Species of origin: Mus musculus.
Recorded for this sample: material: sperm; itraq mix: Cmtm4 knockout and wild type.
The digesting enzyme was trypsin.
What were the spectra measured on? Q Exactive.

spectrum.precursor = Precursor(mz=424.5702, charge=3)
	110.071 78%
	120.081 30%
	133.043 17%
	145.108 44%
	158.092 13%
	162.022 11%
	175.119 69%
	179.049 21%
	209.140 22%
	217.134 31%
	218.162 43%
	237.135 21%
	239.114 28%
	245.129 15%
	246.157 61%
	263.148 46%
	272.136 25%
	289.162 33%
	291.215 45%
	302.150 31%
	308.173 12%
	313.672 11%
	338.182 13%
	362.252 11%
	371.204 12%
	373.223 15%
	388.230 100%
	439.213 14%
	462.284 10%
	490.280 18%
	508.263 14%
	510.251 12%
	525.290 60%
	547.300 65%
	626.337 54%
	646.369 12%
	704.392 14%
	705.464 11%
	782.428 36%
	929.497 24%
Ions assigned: [(110.07, "immonium H"), (120.08, "immonium F"), (145.11, "intact tag"), (158.09, "y(1)-NH3"), (175.12, "y(1)"), (209.14, "internal HV-CO"), (217.13, "internal PF-CO"), (218.16, "a(1)"), (237.14, "internal HV"), (239.11, "internal TH"), (245.13, "internal PF"), (246.16, "b(1)"), (263.15, "y(4)²⁺"), (272.14, "y(2)-NH3"), (289.16, "y(2)"), (302.15, "internal PFG"), (313.67, "y(5)²⁺"), (338.18, "internal VTH"), (371.20, "y(3)-NH3"), (388.23, "y(3)"), (462.28, "a(3)"), (490.28, "b(3)"), (508.26, "y(4)-NH3"), (525.29, "y(4)"), (547.30, "b(4)"), (626.34, "y(5)"), (646.37, "b(5)"), (782.43, "y(7)"), (929.50, "y(8)")]
Proposed peptide: [iTRAQ4plex]-TPFGVTHVNR
Match confidence: 99%
Next best: -
Modifications: an iTRAQ 4-plex tag on the N-terminus; Theoretical neutral mass: 1270.6904 Da; Precursor error: -1.3 ppm; Intensity explained: 85%; Taxon: Mus musculus